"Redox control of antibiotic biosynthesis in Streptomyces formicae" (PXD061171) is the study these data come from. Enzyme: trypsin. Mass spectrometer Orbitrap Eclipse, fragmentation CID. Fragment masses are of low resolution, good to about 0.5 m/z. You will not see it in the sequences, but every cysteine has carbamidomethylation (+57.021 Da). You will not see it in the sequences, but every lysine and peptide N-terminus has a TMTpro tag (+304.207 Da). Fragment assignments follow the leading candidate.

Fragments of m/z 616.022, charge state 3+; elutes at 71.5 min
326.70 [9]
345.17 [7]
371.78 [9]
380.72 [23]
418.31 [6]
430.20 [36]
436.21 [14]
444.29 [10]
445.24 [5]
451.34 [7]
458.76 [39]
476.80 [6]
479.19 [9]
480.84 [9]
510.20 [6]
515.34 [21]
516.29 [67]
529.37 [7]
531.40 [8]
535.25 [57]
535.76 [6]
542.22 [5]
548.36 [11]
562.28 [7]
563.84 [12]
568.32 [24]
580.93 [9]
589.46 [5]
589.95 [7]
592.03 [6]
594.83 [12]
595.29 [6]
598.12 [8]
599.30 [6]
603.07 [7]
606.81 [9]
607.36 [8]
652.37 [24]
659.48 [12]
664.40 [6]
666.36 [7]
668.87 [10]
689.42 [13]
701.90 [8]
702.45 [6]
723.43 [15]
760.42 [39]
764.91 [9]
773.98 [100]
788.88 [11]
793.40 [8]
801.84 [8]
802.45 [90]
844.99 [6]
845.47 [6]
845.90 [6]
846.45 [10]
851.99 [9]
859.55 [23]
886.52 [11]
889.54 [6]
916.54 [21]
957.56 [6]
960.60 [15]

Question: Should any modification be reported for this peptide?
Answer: Nope.

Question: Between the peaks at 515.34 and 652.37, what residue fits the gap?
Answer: They sit 137.03 apart, and that matches histidine (H) (residue mass 137.06).

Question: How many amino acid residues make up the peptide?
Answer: A total of 14 residues.

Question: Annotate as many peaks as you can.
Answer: 345.17 y3 +VAR, 444.29 y4 +V, 515.34 y5 +A, 652.37 y6 +H, 326.70 y6^2+, 723.43 y7 +A, 886.52 y8 +Y, 957.56 y9 +A, 479.19 y9^2+, 418.31 b1 +L, 531.40 b2 +L, 659.48 b3 +Q, 760.42 b4 +T, 889.54 b5 +E, 960.60 b6 +A, 562.28 b7^2+ +Y, 666.36 b9^2+ +AH, 701.90 b10^2+ +A

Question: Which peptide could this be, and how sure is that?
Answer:
#1 LLQTEAYAHAVVAR [0.99]